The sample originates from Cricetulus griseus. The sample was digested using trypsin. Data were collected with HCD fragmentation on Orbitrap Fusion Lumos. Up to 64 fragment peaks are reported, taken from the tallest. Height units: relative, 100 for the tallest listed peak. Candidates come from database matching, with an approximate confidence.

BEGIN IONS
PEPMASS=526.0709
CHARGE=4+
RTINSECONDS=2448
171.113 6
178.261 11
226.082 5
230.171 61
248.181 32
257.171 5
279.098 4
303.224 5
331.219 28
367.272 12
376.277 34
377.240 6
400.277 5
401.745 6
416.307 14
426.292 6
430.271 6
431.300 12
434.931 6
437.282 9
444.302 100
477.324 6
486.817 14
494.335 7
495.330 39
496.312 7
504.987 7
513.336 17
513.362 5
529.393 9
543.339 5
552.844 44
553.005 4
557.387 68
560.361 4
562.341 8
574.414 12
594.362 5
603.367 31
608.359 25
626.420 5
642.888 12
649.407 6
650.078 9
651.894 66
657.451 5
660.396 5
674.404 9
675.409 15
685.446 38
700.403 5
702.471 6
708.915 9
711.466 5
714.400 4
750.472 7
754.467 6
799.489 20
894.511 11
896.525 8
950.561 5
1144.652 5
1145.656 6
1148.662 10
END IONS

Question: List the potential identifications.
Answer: [TMT6plex]-TIIQNPTDQQK[TMT6plex]K[TMT6plex]
Assignment confidence: 99%

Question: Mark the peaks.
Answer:
| m/z | ion |
|---|---|
| 230.171 | whole tag |
| 303.224 | a1 |
| 331.219 | b1 |
| 367.272 | y2^2 |
| 376.277 | y1 |
| 416.307 | a2 |
| 426.292 | b2-H2O |
| 431.300 | y3^2 |
| 434.931 | y7^3 |
| 444.302 | b2 |
| 486.817 | y4-NH3^2 |
| 495.330 | y4^2 |
| 529.393 | a3 |
| 552.844 | y5^2 |
| 557.387 | b3 |
| 594.362 | y6-H2O^2 |
| 603.367 | y6^2 |
| 642.888 | y7-H2O^2 |
| 651.894 | y7^2 |
| 657.451 | a4 |
| 685.446 | b4 |
| 700.403 | y8-NH3^2 |
| 708.915 | y8^2 |
| 799.489 | b5 |

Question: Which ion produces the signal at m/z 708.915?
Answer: m/z 708.915, ion y8^2, the last 8 residues (NPTDQQKK), charge 2+.